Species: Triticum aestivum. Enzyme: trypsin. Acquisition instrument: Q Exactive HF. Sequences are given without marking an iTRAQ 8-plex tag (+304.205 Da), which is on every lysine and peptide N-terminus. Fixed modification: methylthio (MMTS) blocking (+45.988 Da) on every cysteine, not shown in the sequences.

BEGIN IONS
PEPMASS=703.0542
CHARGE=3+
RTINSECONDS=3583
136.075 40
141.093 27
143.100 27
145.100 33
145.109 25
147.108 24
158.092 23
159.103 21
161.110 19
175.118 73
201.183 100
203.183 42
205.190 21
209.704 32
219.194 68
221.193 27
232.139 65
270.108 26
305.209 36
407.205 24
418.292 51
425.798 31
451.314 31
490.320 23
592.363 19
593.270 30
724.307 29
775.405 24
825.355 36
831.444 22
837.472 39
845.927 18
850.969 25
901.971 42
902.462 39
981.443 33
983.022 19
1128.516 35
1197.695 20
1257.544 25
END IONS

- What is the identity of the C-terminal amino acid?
  Arginine [R].

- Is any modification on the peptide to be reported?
  No, none.

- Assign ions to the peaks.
  * 158.09 = y(1)-NH3
* 175.12 = y(1)
* 305.21 = whole tag
* 407.21 = y(3)
* 418.29 = b(1)
* 425.80 = b(2)++
* 490.32 = b(3)++
* 592.36 = b(5)++
* 593.27 = y(5)
* 724.31 = y(6)
* 825.36 = y(7)
* 850.97 = b(10)++
* 981.44 = y(9)
* 1128.52 = y(10)
* 1257.54 = y(11)

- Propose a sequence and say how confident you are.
  LKEFGVTMGEMTR
ID confidence: very strong
Alternative assignments: none

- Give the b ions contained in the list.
  b1, b2, b3, b5 and b10.

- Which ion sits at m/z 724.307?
  The ion y(6) gives the peak at m/z 724.307; it corresponds to the last 6 residues (MGEMTR), charge 1+.

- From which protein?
  Stromal processing peptidase, chloroplastic (CFC21_104104, A0A9R1N749), residues 573 to 585; it is shared, with other genes numbering 8.

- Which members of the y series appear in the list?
  y1, y3, y5, y6, y7, y9, y10 and y11.